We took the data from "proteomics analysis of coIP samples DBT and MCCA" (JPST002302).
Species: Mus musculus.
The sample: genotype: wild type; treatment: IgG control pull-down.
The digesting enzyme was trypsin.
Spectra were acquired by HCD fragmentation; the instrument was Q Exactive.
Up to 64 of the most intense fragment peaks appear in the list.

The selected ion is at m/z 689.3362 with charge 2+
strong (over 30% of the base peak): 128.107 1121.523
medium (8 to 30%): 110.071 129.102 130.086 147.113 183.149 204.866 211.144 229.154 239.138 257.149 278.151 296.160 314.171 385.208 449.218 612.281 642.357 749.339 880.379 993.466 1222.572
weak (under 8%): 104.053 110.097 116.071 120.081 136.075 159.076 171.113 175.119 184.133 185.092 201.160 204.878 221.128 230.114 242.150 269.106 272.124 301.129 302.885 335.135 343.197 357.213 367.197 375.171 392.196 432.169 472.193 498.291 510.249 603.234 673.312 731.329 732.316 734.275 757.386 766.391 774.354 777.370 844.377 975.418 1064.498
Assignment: [+42.0106]-LTGAIMHYGNMK
Match confidence: 90%
Elemental formula: C60H96N16O17S2 | Theoretical neutral mass: 1376.6581 Da | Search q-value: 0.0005 | Source protein: Myosin-6 (Myh6, Q02566) | Precursor neutral mass: 1376.658 Da | Order not fixed by the main ion series: none
Matched peaks:
147.113: y1
278.151: y2
392.196: y3
449.218: y4
612.281: y5
749.339: y6
375.171: y6^2
880.379: y7
993.466: y8
1064.498: y9
1121.523: y10
1222.572: y11
257.149: b2
314.171: b3
385.208: b4
498.291: b5
766.391: b7
129.102: y1-H2O
130.086: y1-NH3
732.316: y6-NH3
239.138: b2-H2O
296.160: b3-H2O
367.197: b4-H2O
128.107: a1
229.154: a2
357.213: a4
159.076: TG internal
230.114: TGA internal
242.150: GAI internal
269.106: MH internal
301.129: HY internal
335.135: YGN internal
343.197: TGAI internal
432.169: MHY internal
472.193: HYGN internal
104.053: imm. M
110.071: imm. H
136.075: imm. Y